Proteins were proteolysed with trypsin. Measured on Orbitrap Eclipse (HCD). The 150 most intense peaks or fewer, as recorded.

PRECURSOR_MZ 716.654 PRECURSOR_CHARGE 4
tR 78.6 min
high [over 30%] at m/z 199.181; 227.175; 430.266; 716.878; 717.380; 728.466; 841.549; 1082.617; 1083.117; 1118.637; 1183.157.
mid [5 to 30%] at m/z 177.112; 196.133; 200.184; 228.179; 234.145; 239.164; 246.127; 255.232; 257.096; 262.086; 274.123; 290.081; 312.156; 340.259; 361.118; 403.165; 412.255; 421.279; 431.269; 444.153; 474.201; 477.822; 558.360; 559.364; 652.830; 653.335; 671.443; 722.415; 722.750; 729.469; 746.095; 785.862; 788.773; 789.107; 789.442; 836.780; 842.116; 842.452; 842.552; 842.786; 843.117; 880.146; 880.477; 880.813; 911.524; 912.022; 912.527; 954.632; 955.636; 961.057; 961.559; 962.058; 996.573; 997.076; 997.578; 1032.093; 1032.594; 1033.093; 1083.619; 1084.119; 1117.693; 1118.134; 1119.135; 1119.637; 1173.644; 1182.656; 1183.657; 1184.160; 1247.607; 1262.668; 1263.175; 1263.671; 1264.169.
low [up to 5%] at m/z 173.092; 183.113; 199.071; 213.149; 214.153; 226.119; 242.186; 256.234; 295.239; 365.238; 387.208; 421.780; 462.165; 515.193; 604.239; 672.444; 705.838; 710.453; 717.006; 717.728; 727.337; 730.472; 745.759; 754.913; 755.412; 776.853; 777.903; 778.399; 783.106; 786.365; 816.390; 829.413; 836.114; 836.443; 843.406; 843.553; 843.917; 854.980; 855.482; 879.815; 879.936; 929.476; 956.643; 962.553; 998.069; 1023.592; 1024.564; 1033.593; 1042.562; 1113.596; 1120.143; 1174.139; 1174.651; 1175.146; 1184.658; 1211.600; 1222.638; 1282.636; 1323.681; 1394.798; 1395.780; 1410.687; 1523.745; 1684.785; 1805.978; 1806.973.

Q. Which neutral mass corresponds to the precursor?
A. By the relation M = (m/z − 1.00728) × 4, M is 2862.587 Da.

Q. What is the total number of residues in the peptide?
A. 25 residues long.

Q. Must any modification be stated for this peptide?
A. Yes. Present: carbamidomethylation on C4 and carbamidomethylation on C14.

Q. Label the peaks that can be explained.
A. 234.145 = y2, 430.266 = y4, 558.360 = y5, 671.443 = y6, 728.466 = y7, 841.549 = y8, 421.279 = y8 2+, 954.632 = y9, 477.822 = y9 2+, 1117.693 = y10, 854.980 = y14 2+, 911.524 = y15 2+, 961.057 = y16 2+, 996.573 = y17 2+, 1032.093 = y18 2+, 1082.617 = y19 2+, 1118.134 = y20 2+, 745.759 = y20 3+, 1182.656 = y21 2+, 788.773 = y21 3+, 1262.668 = y22 2+, 842.116 = y22 3+, 879.815 = y23 3+, 227.175 = b2, 340.259 = b3, 1042.562 = b10, 412.255 = y4-H2O, 710.453 = y7-H2O, 1173.644 = y21-H2O 2+, 199.181 = a2, 173.092 = internal AT, 242.186 = internal LK, 246.127 = internal LC(+57.02)-CO, 262.086 = internal C(+57.02)E-CO, 274.123 = internal LC(+57.02), 290.081 = internal C(+57.02)E, 361.118 = internal C(+57.02)EA, 387.208 = internal LLC(+57.02), 403.165 = internal LC(+57.02)E, 462.165 = internal C(+57.02)EAT, 474.201 = internal LC(+57.02)EA, 200.184 = a2 isotope, 228.179 = b2 isotope, 421.780 = y8 2+ isotope, 431.269 = y4 isotope, 559.364 = y5 isotope, 672.444 = y6 isotope, 729.469 = y7 isotope, 730.472 = y7 2nd isotope, 746.095 = y20 3+ isotope, 789.107 = y21 3+ isotope, 789.442 = y21 3+ 2nd isotope, 842.452 = y22 3+ isotope, 842.552 = y8 isotope, 842.786 = y22 3+ 2nd isotope, 843.117 = y22 3+ 3rd isotope, 855.482 = y14 2+ isotope, 912.022 = y15 2+ isotope, 912.527 = y15 2+ 2nd isotope, 955.636 = y9 isotope, 956.643 = y9 2nd isotope, 961.559 = y16 2+ isotope, 962.058 = y16 2+ 2nd isotope, 962.553 = y16 2+ 3rd isotope, 997.076 = y17 2+ isotope, 997.578 = y17 2+ 2nd isotope, 1032.594 = y18 2+ isotope, 1033.093 = y18 2+ 2nd isotope, 1033.593 = y18 2+ 3rd isotope, 1083.117 = y19 2+ isotope, 1083.619 = y19 2+ 2nd isotope, 1084.119 = y19 2+ 3rd isotope, 1118.637 = y20 2+ isotope, 1119.135 = y20 2+ 2nd isotope, 1119.637 = y20 2+ 3rd isotope, 1174.139 = y21-H2O 2+ isotope, 1174.651 = y21-H2O 2+ 2nd isotope, 1175.146 = y21-H2O 2+ 3rd isotope, 1183.157 = y21 2+ isotope, 1183.657 = y21 2+ 2nd isotope, 1184.160 = y21 2+ 3rd isotope, 1263.175 = y22 2+ isotope, 1263.671 = y22 2+ 2nd isotope, 1264.169 = y22 2+ 3rd isotope

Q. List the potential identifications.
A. ILLC(+57.02)EATAAVLRQC(+57.02)FYILGLKPVSK
How sure: confident

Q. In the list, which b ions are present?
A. b2, b3 and b10.

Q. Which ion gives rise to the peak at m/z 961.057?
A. The peak at m/z 961.057 is y16 2+: the last 16 residues (VLRQCFYILGLKPVSK), charge 2+.